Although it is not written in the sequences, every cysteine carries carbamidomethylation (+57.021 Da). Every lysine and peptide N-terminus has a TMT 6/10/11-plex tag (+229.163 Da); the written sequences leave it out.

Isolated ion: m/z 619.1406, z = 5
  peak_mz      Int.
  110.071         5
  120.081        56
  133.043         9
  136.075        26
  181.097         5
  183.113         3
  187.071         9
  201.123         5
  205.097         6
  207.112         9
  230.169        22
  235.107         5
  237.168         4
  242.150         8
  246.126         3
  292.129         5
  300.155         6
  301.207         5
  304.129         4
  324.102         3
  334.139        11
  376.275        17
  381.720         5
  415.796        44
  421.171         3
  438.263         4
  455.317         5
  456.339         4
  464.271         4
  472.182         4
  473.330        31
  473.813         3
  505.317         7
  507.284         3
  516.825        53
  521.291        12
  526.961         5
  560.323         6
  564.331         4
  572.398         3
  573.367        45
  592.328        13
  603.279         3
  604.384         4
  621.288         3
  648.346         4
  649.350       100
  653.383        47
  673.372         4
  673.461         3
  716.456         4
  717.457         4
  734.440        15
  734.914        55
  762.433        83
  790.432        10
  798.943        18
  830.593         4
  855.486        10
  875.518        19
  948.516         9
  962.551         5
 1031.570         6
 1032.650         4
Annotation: 120.081 is imm F | 133.043 is imm C(cam) | 136.075 is imm Y | 183.113 is internal LS-H2O | 187.071 is internal GE | 201.123 is internal LS | 205.097 is internal FG | 207.112 is internal SF-CO | 230.169 is intact tag | 235.107 is internal SF | 237.168 is y(2)^2 | 242.150 is internal LQ | 292.129 is internal QY | 300.155 is internal GEL | 301.207 is b(1) | 324.102 is internal YC | 334.139 is internal FGE | 376.275 is y(1) | 415.796 is y(3)^2 | 421.171 is internal SFGE | 455.317 is y(2)-H2O | 464.271 is b(2) | 473.330 is y(2) | 516.825 is y(5)^2 | 521.291 is b(3) | 560.323 is internal SDK | 564.331 is a(4) | 573.367 is y(6)^2 | 592.328 is b(4) | 649.350 is b(5) | 653.383 is y(7)^2 | 734.440 is a(6) | 734.914 is y(8)^2 | 762.433 is b(6) | 790.432 is y(9)-NH3^2 | 798.943 is y(9)^2 | 830.593 is y(3) | 855.486 is y(10)^2 | 875.518 is b(7) | 948.516 is y(12)^2 | 962.551 is b(8) | 1031.570 is b(9)-H2O | 1032.650 is y(5)
Best candidate: AYGAGLLSSFGELQYCLSDKPK
How sure: very strong
Could also be: n/a
Mods: only the fixed ones | Elemental formula: C132[13C]12H226N29[15N]3O40S | Error: -0.1 ppm | Protein match: Phenylalanine-4-hydroxylase (Pah, P16331) | Species: Mus musculus | Stretches of unproven order: S9-F10, G11-E12, S18-D19

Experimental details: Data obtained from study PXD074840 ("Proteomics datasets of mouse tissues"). Origin (species): Mus musculus. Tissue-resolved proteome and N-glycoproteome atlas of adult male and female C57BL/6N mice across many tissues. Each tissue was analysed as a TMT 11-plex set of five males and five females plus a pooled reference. Sample details: strain: C57BL/6N; sex: male and female mixed in TMT set. The digestion used trypsin. Measured on Orbitrap Exploris 240 (HCD).